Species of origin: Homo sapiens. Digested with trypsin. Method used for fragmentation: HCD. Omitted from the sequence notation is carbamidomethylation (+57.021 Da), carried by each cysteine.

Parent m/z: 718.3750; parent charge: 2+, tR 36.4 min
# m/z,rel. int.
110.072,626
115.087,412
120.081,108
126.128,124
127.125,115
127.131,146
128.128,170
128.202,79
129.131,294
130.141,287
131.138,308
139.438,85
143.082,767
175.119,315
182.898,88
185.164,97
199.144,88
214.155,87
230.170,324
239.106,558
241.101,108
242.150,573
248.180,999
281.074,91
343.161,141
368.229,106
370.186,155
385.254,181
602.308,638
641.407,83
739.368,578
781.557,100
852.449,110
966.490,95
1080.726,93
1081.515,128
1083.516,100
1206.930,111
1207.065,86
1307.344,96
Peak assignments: 175.119: y(1) +R; 385.254: y(3) +PL; 602.308: y(5) +GC; 739.368: y(6) +H; 370.186: y(6)^2; 852.449: y(7) +I; 966.490: y(8) +N; 1081.515: y(9) +D; 143.082: b(1) +(carb)-V; 242.150: b(2) +V; 368.229: y(3)-17; 115.087: a(1); 214.155: a(2); 343.161: internal-LDN; 110.072: imm(H)
Best candidate: (carb)-VVLDNIHGCPLR
Assignment confidence: 0.99
Modifications: carbamylation on the N-terminus | Elemental formula: C61H102N20O18S | Theoretical neutral mass: 1434.7402 Da | Share of listed intensity explained: 51% | Protein's organism: Homo sapiens | Observed mass: 1434.735 Da